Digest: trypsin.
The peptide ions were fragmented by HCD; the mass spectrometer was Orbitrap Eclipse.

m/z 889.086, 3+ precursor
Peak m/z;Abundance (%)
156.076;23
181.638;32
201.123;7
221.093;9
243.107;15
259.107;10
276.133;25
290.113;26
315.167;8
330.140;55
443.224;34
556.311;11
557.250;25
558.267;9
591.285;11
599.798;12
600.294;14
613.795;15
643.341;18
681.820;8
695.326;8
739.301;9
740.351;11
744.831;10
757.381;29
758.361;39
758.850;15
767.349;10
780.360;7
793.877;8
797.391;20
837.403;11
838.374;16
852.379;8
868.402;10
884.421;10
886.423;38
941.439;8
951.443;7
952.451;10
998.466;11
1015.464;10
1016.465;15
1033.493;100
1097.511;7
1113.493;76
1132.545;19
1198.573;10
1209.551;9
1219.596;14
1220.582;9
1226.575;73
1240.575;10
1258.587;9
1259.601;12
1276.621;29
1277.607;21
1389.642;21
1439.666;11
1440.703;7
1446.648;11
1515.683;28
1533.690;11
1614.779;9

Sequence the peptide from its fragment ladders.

Precursor (3+) at m/z 889.086: neutral mass 2664.236 Da.

y ions: C-terminus first, starting mass water plus a proton (19.018):
y1 156.076: +137.058 = H
y2 243.107: +87.031 = S
y3 330.140: +87.033 = S
y4 443.224: +113.084 = L/I
y5 556.311: +113.087 = L/I
y6 643.341: +87.030 = S
y7 757.381: +114.040 = N
y8 886.423: +129.042 = E
y9 1033.493: +147.070 = F
y11 1219.596: +186.103 = possibly S + V
y12 1276.621: +57.025 = G
y13 1439.666: +163.045 = Y
From: last y ion; to: whole peptide (MH+); difference: 1225.58 = a stretch that the mass alone does not identify

b ladder, starting at 1.007 for a proton, read from the N-terminus:
b2 276.133: +275.126 = possibly F + Q, or K + M(+15.99)
b(n) 797.391: +521.258 = a stretch that the mass alone does not identify
b(n) 884.421: +87.030 = S
b(n) 941.439: +57.018 = G
b(n) 998.466: +57.027 = G
b(n) 1113.493: +115.027 = D
b(n) 1226.575: +113.082 = L/I
b(n) 1389.642: +163.067 = Y
b(n) 1446.648: +57.006 = G
b(n) 1533.690: +87.042 = S

Joining the ladders at b 1533.690 and y 1033.493: 99.07 = V

Partial sequence: {275.126}{521.258}SGGDLYGSVFENSLLSSH. Read L as L or I.

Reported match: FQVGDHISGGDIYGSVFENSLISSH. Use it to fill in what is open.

275.126: FQ, 275.127 by calculation
521.258: VGDHI, 521.260 by calculation
Peptide mass: 2664.246 Da (calculated).

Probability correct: 99%
Fragment annotation:
m/z 156.076: y1+
m/z 201.123: IS internal
m/z 221.093: YG internal
m/z 243.107: y2+
m/z 259.107: b2-NH3+
m/z 276.133: b2+
m/z 315.167: NSL internal
m/z 330.140: y3+
m/z 443.224: y4+
m/z 556.311: y5+
m/z 557.250: b11++
m/z 558.267: y10-NH3++
m/z 613.795: b12++
m/z 643.341: y6+
m/z 695.326: b13++
m/z 740.351: y7-NH3+
m/z 757.381: y7+
m/z 767.349: b15++
m/z 780.360: b7-NH3+
m/z 797.391: b7+
m/z 884.421: b8+
m/z 886.423: y8+
m/z 941.439: b9+
m/z 998.466: b10+
m/z 1016.465: y9-NH3+
m/z 1033.493: y9+
m/z 1113.493: b11+
m/z 1209.551: b12-NH3+
m/z 1219.596: y11+
m/z 1226.575: b12+
m/z 1259.601: y24++
m/z 1276.621: y12+
m/z 1389.642: b13+
m/z 1439.666: y13+
m/z 1446.648: b14+
m/z 1515.683: b15-H2O+
m/z 1533.690: b15+